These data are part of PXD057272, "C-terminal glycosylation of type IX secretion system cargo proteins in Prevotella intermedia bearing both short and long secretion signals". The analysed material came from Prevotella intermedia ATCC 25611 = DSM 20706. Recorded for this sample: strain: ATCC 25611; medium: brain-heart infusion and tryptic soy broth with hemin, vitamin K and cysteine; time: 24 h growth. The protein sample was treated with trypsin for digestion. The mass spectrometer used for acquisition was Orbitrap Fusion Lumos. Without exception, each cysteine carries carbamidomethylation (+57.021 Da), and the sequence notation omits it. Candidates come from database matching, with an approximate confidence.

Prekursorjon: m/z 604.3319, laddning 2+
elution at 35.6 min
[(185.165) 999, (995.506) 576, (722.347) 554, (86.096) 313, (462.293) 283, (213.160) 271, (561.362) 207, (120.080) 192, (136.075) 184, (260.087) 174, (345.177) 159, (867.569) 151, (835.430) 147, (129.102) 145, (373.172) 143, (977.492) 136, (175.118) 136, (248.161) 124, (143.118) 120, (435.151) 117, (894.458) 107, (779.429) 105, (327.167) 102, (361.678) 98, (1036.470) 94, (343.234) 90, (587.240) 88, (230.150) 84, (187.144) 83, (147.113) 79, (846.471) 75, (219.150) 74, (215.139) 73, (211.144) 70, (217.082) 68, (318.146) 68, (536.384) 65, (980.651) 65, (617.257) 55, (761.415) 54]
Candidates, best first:
  VITDW(diox)VTITK | 90%
Precursor mass error: -0.3 ppm | Matched intensity: 59% | Bonds covered: 7 of 9 | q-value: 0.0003 | Order not fixed by the main ion series: V1-I2, T7-I8
Assignments:
y1 147.113
y2 248.161
y4 462.293
y5 561.362
y6 779.429
y7 894.458
y8 995.506
b2 213.160
y1-H2O 129.102
y2-H2O 230.150
y3-H2O 343.234
y6-H2O 761.415
y8-H2O 977.492
a2 185.165
internal IT-CO 187.144
internal IT 215.139
internal TD 217.082
internal W(diox)V 318.146
internal TDW(diox) 435.151
imm(L/I) 86.096